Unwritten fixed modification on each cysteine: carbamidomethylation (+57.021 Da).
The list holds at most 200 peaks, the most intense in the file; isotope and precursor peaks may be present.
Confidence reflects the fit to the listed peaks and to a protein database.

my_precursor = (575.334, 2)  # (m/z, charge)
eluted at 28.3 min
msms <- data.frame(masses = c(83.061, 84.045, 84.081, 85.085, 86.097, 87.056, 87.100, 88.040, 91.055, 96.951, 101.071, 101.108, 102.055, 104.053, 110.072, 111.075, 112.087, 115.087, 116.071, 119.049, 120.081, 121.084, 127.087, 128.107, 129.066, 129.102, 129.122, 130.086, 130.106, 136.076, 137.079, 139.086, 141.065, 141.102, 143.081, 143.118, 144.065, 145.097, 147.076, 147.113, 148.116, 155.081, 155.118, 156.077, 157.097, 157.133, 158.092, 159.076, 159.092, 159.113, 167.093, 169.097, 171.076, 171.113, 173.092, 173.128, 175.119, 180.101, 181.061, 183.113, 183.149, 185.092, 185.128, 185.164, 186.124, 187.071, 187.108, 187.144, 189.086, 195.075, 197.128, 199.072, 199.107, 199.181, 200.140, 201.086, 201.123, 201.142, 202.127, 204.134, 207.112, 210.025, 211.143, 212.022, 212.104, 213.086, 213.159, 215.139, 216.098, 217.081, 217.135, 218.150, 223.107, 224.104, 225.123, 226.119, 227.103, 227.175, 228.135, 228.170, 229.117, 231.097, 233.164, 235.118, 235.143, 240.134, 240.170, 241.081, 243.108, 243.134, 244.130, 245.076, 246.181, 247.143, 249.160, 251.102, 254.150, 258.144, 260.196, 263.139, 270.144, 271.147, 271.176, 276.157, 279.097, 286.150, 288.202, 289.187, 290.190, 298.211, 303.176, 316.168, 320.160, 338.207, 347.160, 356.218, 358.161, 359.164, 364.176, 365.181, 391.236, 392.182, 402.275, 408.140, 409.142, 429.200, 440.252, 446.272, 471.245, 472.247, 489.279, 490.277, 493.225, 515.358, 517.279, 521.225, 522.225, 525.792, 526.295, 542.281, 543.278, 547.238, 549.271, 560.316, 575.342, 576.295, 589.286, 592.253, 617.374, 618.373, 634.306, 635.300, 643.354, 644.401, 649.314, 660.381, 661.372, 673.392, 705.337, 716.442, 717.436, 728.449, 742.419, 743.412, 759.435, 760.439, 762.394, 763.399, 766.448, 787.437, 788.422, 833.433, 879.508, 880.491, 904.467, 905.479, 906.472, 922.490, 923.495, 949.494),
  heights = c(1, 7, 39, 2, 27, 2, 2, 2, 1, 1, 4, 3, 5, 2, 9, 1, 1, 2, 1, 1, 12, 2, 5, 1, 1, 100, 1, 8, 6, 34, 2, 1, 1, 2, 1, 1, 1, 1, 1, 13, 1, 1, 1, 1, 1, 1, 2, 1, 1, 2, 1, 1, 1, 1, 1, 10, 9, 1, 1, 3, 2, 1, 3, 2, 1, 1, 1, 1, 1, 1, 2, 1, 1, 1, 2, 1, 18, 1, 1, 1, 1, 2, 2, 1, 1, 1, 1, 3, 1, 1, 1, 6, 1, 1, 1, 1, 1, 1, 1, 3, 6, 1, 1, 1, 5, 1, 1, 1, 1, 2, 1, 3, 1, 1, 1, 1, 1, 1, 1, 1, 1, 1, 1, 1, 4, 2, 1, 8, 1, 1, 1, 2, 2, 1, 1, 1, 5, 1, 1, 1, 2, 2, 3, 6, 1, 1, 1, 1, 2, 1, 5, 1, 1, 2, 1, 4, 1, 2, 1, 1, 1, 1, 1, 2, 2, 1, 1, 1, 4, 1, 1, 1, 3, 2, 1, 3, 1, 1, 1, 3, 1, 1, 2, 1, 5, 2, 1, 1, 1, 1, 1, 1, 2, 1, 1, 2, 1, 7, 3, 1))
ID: VKYDELLAAK (very likely, 90%)
PTMs: none
Calculated monoisotopic mass: 1148.6441 Da
Backbone bonds with an ion: 9 of 9
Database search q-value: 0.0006
Order not fixed by the main ion series: none
Matched peaks: 84.045 (imm E-H2O), 84.081 (imm K-NH3), 85.085 (imm K-NH3 iso1), 86.097 (imm L/I), 87.100 (imm L/I iso1), 88.040 (imm D), 101.108 (imm K), 102.055 (imm E), 129.102 (y1-H2O), 130.086 (y1-NH3), 130.106 (y1-H2O iso1), 136.076 (imm Y), 137.079 (imm Y iso1), 147.113 (y1), 148.116 (y1 iso1), 200.140 (y2-H2O), 201.123 (y2-NH3), 201.142 (y2-H2O iso1), 202.127 (y2-NH3 iso1), 211.143 (b2-NH3), 218.150 (y2), 228.170 (b2), 271.176 (y3-H2O), 289.187 (y3), 290.190 (y3 iso1), 298.211 (int(LLA)), 338.207 (int(ELL-H2O)), 356.218 (int(ELL)), 358.161 (int(DEL)), 359.164 (int(DEL) iso1), 391.236 (b3), 402.275 (y4), 408.140 (int(YDE)), 409.142 (int(YDE) iso1), 471.245 (int(DELL)), 472.247 (int(DELL) iso1), 515.358 (y5), 517.279 (y9-NH3(2+)), 521.225 (int(YDEL)), 522.225 (int(YDEL) iso1), 525.792 (y9(2+)), 526.295 (y9(2+) iso1), 635.300 (b5), 644.401 (y6), 759.435 (y7), 760.439 (y7 iso1), 904.467 (y8-H2O), 905.479 (y8-NH3), 922.490 (y8), 923.495 (y8 iso1)

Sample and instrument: For digestion, trypsin was used. Fragmentation type: HCD.